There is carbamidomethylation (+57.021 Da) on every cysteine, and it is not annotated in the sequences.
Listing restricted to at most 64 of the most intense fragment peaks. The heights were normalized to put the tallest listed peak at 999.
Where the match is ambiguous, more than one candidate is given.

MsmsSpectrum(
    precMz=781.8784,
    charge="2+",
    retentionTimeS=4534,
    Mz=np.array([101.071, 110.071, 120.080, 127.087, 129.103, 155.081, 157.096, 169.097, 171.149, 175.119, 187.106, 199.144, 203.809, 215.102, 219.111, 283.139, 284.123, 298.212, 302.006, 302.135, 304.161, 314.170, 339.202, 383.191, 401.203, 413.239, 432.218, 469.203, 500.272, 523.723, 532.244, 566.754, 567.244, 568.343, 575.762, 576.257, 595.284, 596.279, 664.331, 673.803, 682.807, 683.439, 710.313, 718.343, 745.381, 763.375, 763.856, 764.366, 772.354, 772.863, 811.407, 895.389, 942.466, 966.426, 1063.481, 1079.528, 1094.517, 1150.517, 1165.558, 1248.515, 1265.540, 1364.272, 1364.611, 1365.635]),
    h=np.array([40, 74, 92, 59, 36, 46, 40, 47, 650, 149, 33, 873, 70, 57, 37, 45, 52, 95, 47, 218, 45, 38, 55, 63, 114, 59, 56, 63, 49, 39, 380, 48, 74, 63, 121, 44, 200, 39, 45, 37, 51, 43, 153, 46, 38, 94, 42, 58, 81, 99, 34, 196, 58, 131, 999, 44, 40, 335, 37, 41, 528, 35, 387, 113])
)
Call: VVVN[Deamidated]SPANADYQER (firm)
Modified residues: deamidation on N4; Chemical formula: C66H103N19O25; Precursor mass error: +3.2 ppm; Share of listed intensity explained: 80%; Bonds covered: 11 of 13; Protein's organism: Homo sapiens; Precursor neutral mass: 1561.742 Da
Assigned peaks: 101.071 [imm Q]; 169.097 [int(PA)]; 171.149 [a2]; 175.119 [y1]; 187.106 [int(VN[Deamidated]-CO)]; 199.144 [b2]; 215.102 [int(VN[Deamidated])]; 283.139 [int(PAN)]; 284.123 [int(VN[Deamidated]S-H2O)]; 298.212 [b3]; 302.135 [int(VN[Deamidated]S)]; 304.161 [y2]; 314.170 [int(VVN[Deamidated])]; 401.203 [int(VVN[Deamidated]S)]; 413.239 [b4]; 432.218 [y3]; 469.203 [int(PANAD)]; 500.272 [b5]; 532.244 [y9^2]; 566.754 [y10-H2O^2]; 567.244 [y10-NH3^2]; 575.762 [y10^2]; 595.284 [y4]; 673.803 [y12-H2O^2]; 682.807 [y12^2]; 710.313 [y5]; 772.863 [prec-H2O^2]; 895.389 [y7]; 966.426 [y8]; 1063.481 [y9]; 1150.517 [y10]; 1248.515 [y11-NH3]; 1265.540 [y11]; 1364.611 [y12]

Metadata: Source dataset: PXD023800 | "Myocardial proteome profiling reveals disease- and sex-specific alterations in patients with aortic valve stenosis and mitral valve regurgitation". In terms of species, the sample is from Homo sapiens. Recorded for this sample: run type: pooled QC; method: Q Exactive HF-X, label-free data-dependent acquisition, unfractionated. For digestion, trypsin was used. Peptides were fragmented with HCD.